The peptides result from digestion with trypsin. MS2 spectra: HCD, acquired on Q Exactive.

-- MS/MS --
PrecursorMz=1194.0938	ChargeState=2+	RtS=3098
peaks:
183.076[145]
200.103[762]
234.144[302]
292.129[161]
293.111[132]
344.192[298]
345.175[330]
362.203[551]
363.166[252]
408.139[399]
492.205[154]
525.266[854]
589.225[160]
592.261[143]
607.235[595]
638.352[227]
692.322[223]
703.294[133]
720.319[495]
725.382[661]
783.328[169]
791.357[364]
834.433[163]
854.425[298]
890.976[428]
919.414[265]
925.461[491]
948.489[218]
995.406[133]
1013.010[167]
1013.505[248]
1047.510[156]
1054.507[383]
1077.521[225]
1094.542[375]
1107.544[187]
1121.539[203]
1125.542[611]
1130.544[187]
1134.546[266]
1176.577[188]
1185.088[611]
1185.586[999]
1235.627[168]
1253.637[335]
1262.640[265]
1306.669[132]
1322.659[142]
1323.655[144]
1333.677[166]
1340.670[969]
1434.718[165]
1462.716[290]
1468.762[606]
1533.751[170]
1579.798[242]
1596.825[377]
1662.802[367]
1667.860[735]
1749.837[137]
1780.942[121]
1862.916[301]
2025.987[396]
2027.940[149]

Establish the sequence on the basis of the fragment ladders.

The precursor sits at m/z 1194.0938 with charge 2+, so the neutral mass is 2386.173 Da.

y series | from C-terminus | start H2O + H+ (19.018):
y2 234.144: +215.126 = a gap (could be K + S, in either order)
y3 362.203: +128.059 = Q
y4 525.266: +163.063 = Y
y5 638.352: +113.086 = L/I
y6 725.382: +87.030 = S
y7 854.425: +129.043 = E
y8 925.461: +71.036 = A
y9 1054.507: +129.046 = E
y10 1125.542: +71.035 = A
y11 1253.637: +128.095 = K
y12 1340.670: +87.033 = S
y13 1468.762: +128.092 = K
y14 1596.825: +128.063 = Q
y15 1667.860: +71.035 = A
y16 1780.942: +113.082 = L/I
Step from the last y ion to MH+: 606.24 = a stretch of undetermined residues

For the b series, read from the N-terminus and start from a proton (1.007):
b2 200.103: +199.096 = a gap (could be A + Q, in either order)
b3 363.166: +163.063 = Y
b4 492.205: +129.039 = E
b5 607.235: +115.030 = D
b6 720.319: +113.084 = L/I
b7 791.357: +71.038 = A
b8 919.414: +128.057 = Q
b9 1047.510: +128.096 = K
b10 1134.546: +87.036 = S
b11 1262.640: +128.094 = K
b12 1333.677: +71.037 = A
b13 1462.716: +129.039 = E
b14 1533.751: +71.035 = A
b15 1662.802: +129.051 = E
b16 1749.837: +87.035 = S
b17 1862.916: +113.079 = L/I
b18 2025.987: +163.071 = Y
MH+ less water exceeds the last b ion by 343.18, corresponding to a stretch of undetermined residues

Putting the steps together: (199.096 Da)YEDLAQKSKAEAESLYQ(215.126 Da). This is not a full sequence. Read L as L or I.

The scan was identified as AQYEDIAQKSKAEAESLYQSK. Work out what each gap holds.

AQ accounts for the 199.096 gap (calc. 199.096).
SK accounts for the 215.126 gap (calc. 215.127).
Its calculated mass is 2386.165 Da, and the precursor gives 2386.173.

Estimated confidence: high, 99%
Identified fragments:
* 234.144 = y2
* 362.203 = y3
* 525.266 = y4
* 638.352 = y5
* 725.382 = y6
* 854.425 = y7
* 925.461 = y8
* 1054.507 = y9
* 1125.542 = y10
* 1253.637 = y11
* 1340.670 = y12
* 1468.762 = y13
* 1596.825 = y14
* 1667.860 = y15
* 834.433 = y15(2+)
* 1780.942 = y16
* 890.976 = y16(2+)
* 948.489 = y17(2+)
* 1013.010 = y18(2+)
* 1094.542 = y19(2+)
* 200.103 = b2
* 363.166 = b3
* 492.205 = b4
* 607.235 = b5
* 720.319 = b6
* 791.357 = b7
* 919.414 = b8
* 1047.510 = b9
* 1134.546 = b10
* 1262.640 = b11
* 1333.677 = b12
* 1462.716 = b13
* 1533.751 = b14
* 1662.802 = b15
* 1749.837 = b16
* 1862.916 = b17
* 2025.987 = b18
* 1077.521 = b19(2+)
* 344.192 = y3-18
* 345.175 = y3-17
* 1235.627 = y11-18
* 1322.659 = y12-18
* 1579.798 = y14-17
* 183.076 = b2-17
* 589.225 = b5-18
* 703.294 = b6-17
* 692.322 = a6
* 1434.718 = a13
* 1185.088 = parent-18(2+)
* 1185.586 = parent-17(2+)
* 292.129 = internal QY
* 293.111 = internal YE
* 408.139 = internal YED
* 1013.505 = y18(2+)+i
* 1323.655 = y12-18+i